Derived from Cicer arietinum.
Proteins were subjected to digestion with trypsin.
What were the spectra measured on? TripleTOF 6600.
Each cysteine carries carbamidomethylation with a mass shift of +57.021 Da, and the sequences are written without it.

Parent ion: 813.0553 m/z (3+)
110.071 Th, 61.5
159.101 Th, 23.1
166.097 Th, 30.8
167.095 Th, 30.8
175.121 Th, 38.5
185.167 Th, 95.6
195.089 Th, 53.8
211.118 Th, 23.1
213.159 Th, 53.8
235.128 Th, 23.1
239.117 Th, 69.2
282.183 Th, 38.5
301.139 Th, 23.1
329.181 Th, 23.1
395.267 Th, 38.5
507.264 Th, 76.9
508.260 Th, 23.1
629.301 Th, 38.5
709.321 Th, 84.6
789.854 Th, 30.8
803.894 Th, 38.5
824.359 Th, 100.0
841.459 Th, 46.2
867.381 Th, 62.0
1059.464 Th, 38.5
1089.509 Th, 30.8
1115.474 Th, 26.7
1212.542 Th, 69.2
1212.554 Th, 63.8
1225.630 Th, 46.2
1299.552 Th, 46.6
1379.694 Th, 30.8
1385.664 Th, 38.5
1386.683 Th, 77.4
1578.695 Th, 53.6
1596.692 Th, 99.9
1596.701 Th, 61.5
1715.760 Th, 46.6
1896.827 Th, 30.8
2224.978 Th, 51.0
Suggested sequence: IVSLQYHPEASPGPHDSDNAFR - 99%
Share of listed intensity explained: 63% | Source protein: Carbamoyl phosphate synthase small chain, chloroplastic (LOC101502770, A0A1S2YCR0) | Measured neutral mass: 2436.144 Da
Matched peaks:
- 110.07: imm(H)
- 175.12: y1
- 185.17: a2
- 213.16: b2
- 282.18: b3-18
- 329.18: SLQ internal
- 395.27: b4-18
- 507.26: y4
- 709.32: y6
- 789.85: y15-18^2+
- 824.36: y7
- 841.46: b7
- 867.38: y16^2+
- 1115.47: y10
- 1212.54: y11
- 1225.63: b11
- 1299.55: y12
- 1379.69: b13
- 1578.70: y15-18
- 1596.70: y15
- 1715.76: y16-18
- 1896.83: y17
- 2224.98: y20